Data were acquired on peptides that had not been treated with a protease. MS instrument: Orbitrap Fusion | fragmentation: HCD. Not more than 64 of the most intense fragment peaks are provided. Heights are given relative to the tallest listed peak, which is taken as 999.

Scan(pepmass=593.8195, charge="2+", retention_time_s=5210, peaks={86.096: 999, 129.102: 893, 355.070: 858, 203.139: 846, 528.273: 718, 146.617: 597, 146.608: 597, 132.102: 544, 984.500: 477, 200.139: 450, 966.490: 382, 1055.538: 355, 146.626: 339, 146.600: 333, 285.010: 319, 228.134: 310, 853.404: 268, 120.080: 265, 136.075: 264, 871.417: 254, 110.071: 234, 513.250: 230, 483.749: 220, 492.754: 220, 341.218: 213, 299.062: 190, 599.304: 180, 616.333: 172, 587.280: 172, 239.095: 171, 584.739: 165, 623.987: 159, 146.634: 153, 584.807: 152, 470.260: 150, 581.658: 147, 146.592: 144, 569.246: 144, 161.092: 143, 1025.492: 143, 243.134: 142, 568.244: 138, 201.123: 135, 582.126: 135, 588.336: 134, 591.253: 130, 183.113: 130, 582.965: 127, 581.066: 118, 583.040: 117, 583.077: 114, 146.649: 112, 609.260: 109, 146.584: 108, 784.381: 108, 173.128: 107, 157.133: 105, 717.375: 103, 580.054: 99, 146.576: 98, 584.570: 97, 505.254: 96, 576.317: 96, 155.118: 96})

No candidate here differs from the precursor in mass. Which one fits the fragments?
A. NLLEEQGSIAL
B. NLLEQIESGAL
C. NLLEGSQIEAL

Selected: A, NLLEEQGSIAL.

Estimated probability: 99%
Peak assignments:
86.096 immonium L/I
132.102 y1+
200.139 a2+
203.139 y2+
228.134 b2+
341.218 b3+
470.260 b4+
588.336 y6+
599.304 b5+
717.375 y7+
784.381 b7+
853.404 b8-H2O+
871.417 b8+
966.490 b9-H2O+
984.500 b9+
1055.538 b10+